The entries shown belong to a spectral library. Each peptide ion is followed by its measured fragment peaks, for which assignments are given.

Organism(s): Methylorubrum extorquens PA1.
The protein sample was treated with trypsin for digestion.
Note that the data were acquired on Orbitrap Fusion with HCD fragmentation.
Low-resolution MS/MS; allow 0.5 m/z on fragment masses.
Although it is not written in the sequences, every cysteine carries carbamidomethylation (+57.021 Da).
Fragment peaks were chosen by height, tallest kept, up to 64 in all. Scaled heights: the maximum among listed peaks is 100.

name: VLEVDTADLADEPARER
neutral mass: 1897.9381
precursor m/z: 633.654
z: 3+
m/z  Int.  Ion
844.27  100  y15++
779.75  54  y14++
672.64  51  y12++
185.09  46  a2
730.18  46  y13++
845.00  39
213.16  27  b2
835.29  27
379.23  20  y6++
175.13  19  y1
528.69  19  y9++
957.34  16
602.30  14
480.23  14
342.05  13
757.43  13  y6
529.44  13
713.39  13
725.56  12
625.32  12
942.51  11
714.49  10
673.77  10
120.29  9
943.66  9
520.04  8  y14+++ or y9-H2O++
478.92  8  b9++
941.57  8
826.52  8
629.53  8
622.10  8
526.35  8
314.50  7
721.09  7
243.11  7
186.20  7
905.97  7
479.59  7
901.10  7
731.03  7
626.29  7
397.41  6
157.17  6  y1-H2O
780.70  6
657.19  6
732.02  6
214.07  6
472.44  6  y8++
282.97  5
926.52  5
229.00  5
587.21  5
816.38  5
583.39  5
759.78  5
413.17  5
338.83  5
627.30  5
799.64  5
644.37  5
628.46  4
545.27  4
753.46  4
1082.46  4
END
ID confidence: 99%

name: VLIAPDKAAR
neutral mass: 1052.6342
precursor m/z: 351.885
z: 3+
m/z  Int.  Ion
329.39  100  y6++
445.27  45  y4
657.41  43  y6
185.16  42  a2
364.88  34  y7++
560.33  28  y5
157.07  23  y1-H2O
658.40  20  y6 13C
199.24  19  b4++
317.16  16  y3
728.51  15  y7
213.13  15  b2
446.36  13  y4 13C
175.23  12  y1
227.17  10
561.38  9  y5 13C
320.37  8
729.42  8  y7 13C
249.10  7
186.11  7
143.20  7
284.41  7
129.20  6
280.71  5  y5++
214.08  5
141.20  5
297.84  5
543.37  4
200.20  4
311.68  4
428.25  4  y4-NH3
247.21  4
223.20  4
341.26  4
456.38  4
202.08  3
267.14  3
214.69  3
412.20  3
193.29  3
245.09  3
246.11  3
136.15  3
334.50  3
573.34  3
542.30  3
640.68  3
406.47  3
264.44  3
302.14  2
318.21  2
711.46  2
155.21  2
571.40  2
330.95  2
483.31  2
289.85  2
282.07  2
167.00  2
123.22  2
299.30  2
221.06  2
585.43  2
347.34  2
END
ID confidence: 99%

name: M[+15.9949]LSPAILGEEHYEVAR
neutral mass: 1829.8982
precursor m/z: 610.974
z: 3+
m/z  Int.  Ion
742.48  100  b7 or y13++
261.11  87  b2
602.07  76  y10++
1089.54  72  y9
786.23  64  y14++
169.17  54
759.40  49
565.20  42
348.14  40  b3
658.98  40
175.23  38  y1
1202.66  36  y10
282.17  35
233.16  33  a2
637.38  31  y5
743.67  30
1090.43  29  y9 13C
201.08  29
1032.49  29  y8
387.75  28  y6++
380.37  24
805.81  24
1072.49  23  y9-NH3
830.84  23
581.38  22
367.22  22
279.30  22
323.61  22
646.48  22
120.23  21
774.45  21  y6
1203.68  21  y10 13C
1002.71  20
780.13  18
748.41  18
355.12  18
589.52  17
130.20  16
905.27  16
517.95  16
256.08  16
303.20  16
237.18  16
847.56  16
920.62  15
141.22  14
197.17  14
285.08  14
480.15  14
185.29  14
532.66  14
545.28  14  y9++
776.82  13
1001.58  13
495.11  13
694.28  13
730.51  12
327.18  12
902.49  12
300.13  12
437.63  12
288.05  11
750.37  11
928.16  11
END
ID confidence: 99%

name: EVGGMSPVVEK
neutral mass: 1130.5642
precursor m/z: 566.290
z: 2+
m/z  Int.  Ion
201.11  100  a2
325.14  86  b4-H2O
658.36  78  y6
903.53  70  y9
571.41  49  y5
183.12  37
211.02  30
375.21  22  y3
380.18  21
258.14  20  a3 or y2-H2O
789.45  19  y7
297.04  18
268.03  18
659.42  17  y6 13C
443.22  17
276.17  17  y2
904.55  17  y9 13C
147.16  16  y1
548.43  16
229.12  16  b2
557.40  14  p-H2O++
572.38  13  y5 13C
748.03  13
543.36  12
129.23  11
240.10  10
628.52  10
846.56  10  y8
296.10  9
130.20  9
544.40  9
219.06  9
453.33  8
159.12  8
156.11  8
171.05  8
425.10  8
169.04  7
202.19  7
426.98  7
470.08  7
776.61  7
376.28  7  y3 13C
512.39  6
556.20  6
315.20  6  a4
320.70  6
514.56  6
524.89  6
326.01  6
480.61  6
456.04  6
284.19  6
538.63  6
542.48  6
640.47  6
161.13  5
175.22  5
560.04  5
286.09  5  b3
329.85  5
620.45  5
534.93  5
799.34  5
END
ID confidence: 99%